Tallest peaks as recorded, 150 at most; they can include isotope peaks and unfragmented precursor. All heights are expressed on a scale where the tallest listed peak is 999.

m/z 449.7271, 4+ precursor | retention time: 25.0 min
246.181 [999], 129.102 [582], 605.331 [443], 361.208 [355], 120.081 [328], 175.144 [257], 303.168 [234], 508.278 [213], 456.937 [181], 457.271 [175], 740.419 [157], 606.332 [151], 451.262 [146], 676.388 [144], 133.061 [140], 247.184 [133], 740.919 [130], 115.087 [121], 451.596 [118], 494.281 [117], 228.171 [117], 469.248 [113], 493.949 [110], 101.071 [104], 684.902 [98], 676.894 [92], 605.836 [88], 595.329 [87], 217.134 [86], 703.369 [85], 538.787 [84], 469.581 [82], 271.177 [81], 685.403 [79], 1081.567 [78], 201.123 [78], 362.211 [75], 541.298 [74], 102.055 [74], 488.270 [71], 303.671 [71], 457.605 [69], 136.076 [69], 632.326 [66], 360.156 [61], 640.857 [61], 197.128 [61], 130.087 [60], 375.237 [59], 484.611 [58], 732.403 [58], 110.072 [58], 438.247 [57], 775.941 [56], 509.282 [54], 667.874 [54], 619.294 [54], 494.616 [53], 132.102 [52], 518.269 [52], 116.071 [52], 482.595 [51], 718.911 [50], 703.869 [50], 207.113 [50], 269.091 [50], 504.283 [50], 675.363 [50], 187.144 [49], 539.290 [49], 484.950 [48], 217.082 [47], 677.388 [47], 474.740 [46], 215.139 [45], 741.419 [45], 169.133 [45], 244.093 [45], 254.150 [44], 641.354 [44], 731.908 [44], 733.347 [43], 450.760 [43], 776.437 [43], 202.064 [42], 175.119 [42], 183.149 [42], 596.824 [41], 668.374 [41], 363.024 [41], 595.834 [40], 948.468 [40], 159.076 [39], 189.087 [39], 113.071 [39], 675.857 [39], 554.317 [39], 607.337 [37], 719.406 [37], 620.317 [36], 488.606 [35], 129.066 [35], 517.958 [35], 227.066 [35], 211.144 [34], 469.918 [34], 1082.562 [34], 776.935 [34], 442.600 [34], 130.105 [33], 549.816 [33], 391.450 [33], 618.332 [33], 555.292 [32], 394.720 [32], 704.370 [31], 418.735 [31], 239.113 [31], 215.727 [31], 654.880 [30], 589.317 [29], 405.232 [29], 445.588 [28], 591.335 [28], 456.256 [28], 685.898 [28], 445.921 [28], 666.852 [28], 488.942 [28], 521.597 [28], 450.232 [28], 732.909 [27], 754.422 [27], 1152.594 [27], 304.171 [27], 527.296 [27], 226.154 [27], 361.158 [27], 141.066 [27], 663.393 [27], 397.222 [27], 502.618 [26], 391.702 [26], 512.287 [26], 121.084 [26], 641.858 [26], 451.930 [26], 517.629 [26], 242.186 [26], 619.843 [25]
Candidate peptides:
  DQFSELKSKNDETVR (prob. 0.90)
PTMs: none
Molecular formula: C75H122N22O29
Calculated mass: 1794.8748 Da
Precursor error: +2.5 ppm
Share of listed intensity explained: 14%
Backbone bonds with an ion: 9 of 14
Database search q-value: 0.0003
Observed mass: 1794.879 Da
Fragment annotation:
175.119	y1
375.237	y3
504.283	y4
733.347	y6
948.468	y8
474.740	y8²⁺
538.787	y9²⁺
595.329	y10²⁺
397.222	y10³⁺
703.369	y12²⁺
469.248	y12³⁺
518.269	y13³⁺
244.093	b2
227.066	b2-NH3
101.071	imm Q
102.055	imm E
120.081	imm F
121.084	imm F M+1
469.581	y12³⁺ M+1
469.918	y12³⁺ M+2
539.290	y9²⁺ M+1
595.834	y10²⁺ M+1
703.869	y12²⁺ M+1
704.370	y12²⁺ M+2

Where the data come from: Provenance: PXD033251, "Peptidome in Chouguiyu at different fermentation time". Organism of origin: Siniperca chuatsi. Fish homogenised in 0.01 M HCl, ethanol precipitation of protein, desalting, lyophilisation, Oasis HLB and MCX cleanup; Easy-nLC 1200 C18 90 min gradient, Q Exactive HF-X positive mode, m/z 350-1500, data-dependent top-20 MS/MS. The sample: material: fermented fish (Chouguiyu); treatment: spontaneous fermentation; time: 8 days fermentation; extract: peptide extract (0.01 M HCl, ethanol deproteinised). No digest: the peptides were measured without adding a protease. Which fragmentation method? HCD.